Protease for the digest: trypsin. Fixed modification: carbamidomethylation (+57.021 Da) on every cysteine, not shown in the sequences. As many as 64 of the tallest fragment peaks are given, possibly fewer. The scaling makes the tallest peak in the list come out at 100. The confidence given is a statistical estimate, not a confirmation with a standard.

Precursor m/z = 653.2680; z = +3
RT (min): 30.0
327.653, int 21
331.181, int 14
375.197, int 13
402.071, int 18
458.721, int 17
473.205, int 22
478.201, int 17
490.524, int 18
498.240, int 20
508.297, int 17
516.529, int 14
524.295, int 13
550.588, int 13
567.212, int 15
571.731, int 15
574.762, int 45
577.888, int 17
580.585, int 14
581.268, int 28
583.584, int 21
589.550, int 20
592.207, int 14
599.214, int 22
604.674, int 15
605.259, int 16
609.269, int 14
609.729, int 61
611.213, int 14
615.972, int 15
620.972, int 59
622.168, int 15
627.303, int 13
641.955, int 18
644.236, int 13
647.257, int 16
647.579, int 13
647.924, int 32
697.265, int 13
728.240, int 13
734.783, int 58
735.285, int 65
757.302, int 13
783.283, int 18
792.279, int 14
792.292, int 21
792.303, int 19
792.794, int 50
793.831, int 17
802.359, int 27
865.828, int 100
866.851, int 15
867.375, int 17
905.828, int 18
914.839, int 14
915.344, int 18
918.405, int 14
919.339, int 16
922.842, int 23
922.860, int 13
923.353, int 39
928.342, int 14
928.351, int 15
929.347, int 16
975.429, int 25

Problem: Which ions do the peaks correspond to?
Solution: y4 = 498.240; y7 = 918.405; y8 = 975.429; y9^2 = 609.729; y11^2 = 734.783; y12^2 = 792.292; y13^2 = 865.828; y14^2 = 922.842; b3 = 375.197; y5-H2O = 609.269; y10-H2O^2 = 644.236; y12-H2O^2 = 783.283; b4-NH3 = 473.205; precursor-H2O^3 = 647.257; precursor-NH3^3 = 647.579; y11^2+i = 735.285

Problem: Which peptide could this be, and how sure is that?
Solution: LNFDYSY[+79.9663]GYQEHGER (85%) or LNFDY[+79.9663]SYGYQEHGER (10%)

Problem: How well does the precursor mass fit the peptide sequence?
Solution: Theoretical m/z = 653.2633, thus error = +7.2 ppm.

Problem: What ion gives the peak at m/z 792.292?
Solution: Identity of m/z 792.292: y12^2 - the last 12 residues (DYSYGYQEHGER), charge 2+.

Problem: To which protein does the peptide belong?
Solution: La-related protein 1B (LARP1B, Q659C4), residues 168 to 182.

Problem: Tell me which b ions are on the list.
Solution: b3.